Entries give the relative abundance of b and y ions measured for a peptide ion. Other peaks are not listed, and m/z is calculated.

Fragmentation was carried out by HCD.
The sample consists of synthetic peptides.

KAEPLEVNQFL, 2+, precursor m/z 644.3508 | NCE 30
1009.5313; 100% "b9"
668.3614; 75% "b6"
279.1703; 63% "y2"
767.4298; 60% "b7"
329.1819; 49% "b3"
505.2693; 42% "b9²⁺"
881.4727; 34% "b8"
539.3188; 25% "b5"
441.2400; 19% "b8²⁺"
132.1019; 17% "y1"
578.8035; 15% "b10²⁺"
1156.5997; 10% "b10"
959.5197; 8% "y8"
384.2185; 7% "b7²⁺"
200.1394; 6% "b2"
521.2719; 6% "y4"
334.6843; 5% "b6²⁺"
407.2289; 3% "y3"
620.3402; 3% "y5"

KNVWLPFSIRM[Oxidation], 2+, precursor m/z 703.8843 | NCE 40
766.3916; 100% "y6"
243.1452; 62% "b2"
166.0532; 48% "y1"
342.2136; 48% "b3"
641.3770; 28% "b5"
879.4757; 28% "y7"
1065.5551; 17% "y8"
528.2929; 14% "b4"
322.1544; 7% "y2"
435.2384; 7% "y3"
522.2704; 7% "y4"
669.3389; 7% "y5"
1085.6143; 7% "b9"
1164.6234; 7% "y9"

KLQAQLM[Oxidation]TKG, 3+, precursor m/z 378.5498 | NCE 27
452.2173; 100% "y4"
565.3014; 69% "y5"
441.2820; 60% "b4"
370.2449; 56% "b3"
305.1819; 46% "y3"
569.3406; 38% "b5"
204.1343; 31% "y2"
242.1863; 15% "b2"
283.1544; 12% "y5²⁺"
682.4246; 10% "b6"
185.6261; 6% "b3²⁺"
285.1739; 6% "b5²⁺"
226.6123; 4% "y4²⁺"
693.3600; 4% "y6"
221.1446; 2% "b4²⁺"

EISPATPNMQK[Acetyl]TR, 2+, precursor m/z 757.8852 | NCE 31
916.4669; 100% "y7"
1185.6045; 24% "y10"
593.3058; 20% "y10²⁺"
1017.5146; 20% "y8"
458.7371; 13% "y7²⁺"
1088.5518; 12% "y9"
1272.6365; 11% "y11"
636.8219; 8% "y11²⁺"
509.2609; 7% "y8²⁺"
243.1339; 5% "b2"
574.3307; 5% "y4"
705.3712; 5% "y5"
819.4141; 4% "y6"
446.2722; 3% "y3"
175.1190; 2% "y1"
330.1660; 2% "b3"

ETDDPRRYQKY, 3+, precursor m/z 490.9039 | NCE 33
505.7802; 100% "y7²⁺"
645.3153; 11% "b10²⁺"
182.0812; 8% "y1"
671.3309; 8% "y10²⁺"
581.2678; 6% "b9²⁺"
620.8071; 4% "y9²⁺"
310.1761; 2% "y2"
563.2936; 2% "y8²⁺"
231.0975; 1% "b2"

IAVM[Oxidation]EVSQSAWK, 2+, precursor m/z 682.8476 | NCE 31
185.1284; 100% "b2"
706.3519; 79% "y6"
934.4629; 77% "y8"
805.4203; 45% "y7"
1081.4983; 42% "y9"
147.1128; 41% "y1"
333.1921; 35% "y2"
541.2527; 27% "y9²⁺"
284.1969; 26% "b3"
491.2613; 25% "y4"
590.7870; 14% "y10²⁺"
619.3198; 13% "y5"
404.2292; 12% "y3"
1180.5667; 12% "y10"
560.2748; 11% "b5"
431.2323; 9% "b4"
1251.6038; 8% "y11"
626.3055; 4% "y11²⁺"
659.3433; 4% "b6"
1218.5823; 4% "b11"
746.3753; 3% "b7"

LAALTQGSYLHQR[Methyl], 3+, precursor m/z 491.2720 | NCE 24
644.3439; 100% "y11²⁺"
552.2833; 51% "y9²⁺"
679.8624; 42% "y12²⁺"
185.1284; 32% "b2"
608.8253; 26% "y10²⁺"
256.1656; 14% "b3"
874.4530; 10% "y7"
501.7594; 9% "y8²⁺"
317.1932; 6% "y2"
454.2521; 6% "y3"
437.7301; 5% "y7²⁺"
189.1346; 3% "y1"
567.3362; 2% "y4"
730.3995; 2% "y5"
817.4315; 2% "y6"
369.2496; 1% "b4"
1002.5115; 1% "y8"
1103.5592; 1% "y9"

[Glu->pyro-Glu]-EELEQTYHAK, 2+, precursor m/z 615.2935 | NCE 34
619.3198; 100% "y5"
355.2088; 93% "y3"
354.1660; 75% "b3"
747.3784; 73% "y6"
218.1499; 55% "y2"
518.2722; 53% "y4"
876.4210; 53% "y7"
241.0819; 28% "b2"
147.1128; 27% "y1"
483.2086; 23% "b4"
712.3148; 19% "b6"
495.2562; 14% "y8²⁺"
438.7141; 10% "y7²⁺"
989.5051; 8% "y8"
374.1928; 6% "y6²⁺"
1012.4371; 5% "b8"
611.2672; 4% "b5"
1083.4741; 3% "b9"

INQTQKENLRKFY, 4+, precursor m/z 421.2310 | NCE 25
523.6108; 100% "y12³⁺"
663.8619; 16% "y10²⁺"
485.5965; 9% "y11³⁺"
182.0812; 6% "y1"
420.7400; 4% "y6²⁺"
485.2613; 3% "y7²⁺"
549.3087; 3% "y8²⁺"
613.3456; 3% "y4"
228.1343; 2% "b2"
442.9103; 2% "y10³⁺"
727.8912; 2% "y11²⁺"